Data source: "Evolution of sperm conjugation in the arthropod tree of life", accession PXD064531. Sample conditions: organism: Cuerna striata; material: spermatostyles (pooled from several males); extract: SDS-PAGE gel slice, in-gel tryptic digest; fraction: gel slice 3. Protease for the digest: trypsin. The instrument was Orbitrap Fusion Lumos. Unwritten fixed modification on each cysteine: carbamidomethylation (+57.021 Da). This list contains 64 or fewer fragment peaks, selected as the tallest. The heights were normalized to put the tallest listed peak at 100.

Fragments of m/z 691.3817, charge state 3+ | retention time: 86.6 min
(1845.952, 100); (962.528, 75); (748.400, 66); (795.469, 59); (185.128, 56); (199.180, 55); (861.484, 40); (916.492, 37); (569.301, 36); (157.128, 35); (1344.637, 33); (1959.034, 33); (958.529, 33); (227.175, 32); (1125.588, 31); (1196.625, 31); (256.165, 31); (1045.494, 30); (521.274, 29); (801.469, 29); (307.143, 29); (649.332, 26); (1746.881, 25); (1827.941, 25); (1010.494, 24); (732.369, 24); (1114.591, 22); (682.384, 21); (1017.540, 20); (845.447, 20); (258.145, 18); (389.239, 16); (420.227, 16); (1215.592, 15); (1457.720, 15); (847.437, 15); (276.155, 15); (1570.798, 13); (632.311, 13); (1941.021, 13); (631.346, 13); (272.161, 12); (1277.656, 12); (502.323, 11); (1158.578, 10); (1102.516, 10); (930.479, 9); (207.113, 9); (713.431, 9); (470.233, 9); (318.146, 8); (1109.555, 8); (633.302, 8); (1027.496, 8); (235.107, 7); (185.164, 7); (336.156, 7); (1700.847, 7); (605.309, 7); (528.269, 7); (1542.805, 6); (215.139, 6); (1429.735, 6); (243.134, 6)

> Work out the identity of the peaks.
276.155 [y2 +EK], 389.239 [y3 +L], 502.323 [y4 +L], 801.469 [y7 +GIE], 916.492 [y8 +N[Deamidated]], 1017.540 [y9 +T], 1114.591 [y10 +P], 1277.656 [y11 +Y], 1746.881 [y15], 1845.952 [y16 +V], 1959.034 [y17 +L], 227.175 [b2 +IL], 795.469 [b7], 958.529 [b8 +Y], 1570.798 [b14], 258.145 [y2-H2O], 1827.941 [y16-H2O], 1941.021 [y17-H2O], 199.180 [a2], 1542.805 [a14], 470.233 [int TRPD]

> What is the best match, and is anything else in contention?
ILVTRPDYPTN[Deamidated]GIELLEK
ID confidence: very strong

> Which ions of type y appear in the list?
y2, y3, y4, y7, y8, y9, y10, y11, y15, y16 and y17.

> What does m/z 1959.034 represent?
That's y17 at m/z 1959.034, in other words the last 17 residues (LVTRPDYPTNGIELLEK), charge 1+.

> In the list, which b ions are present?
b2, b7, b8 and b14.

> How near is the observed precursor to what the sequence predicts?
The calculated m/z comes out at 691.3807, for an error of +1.5 ppm.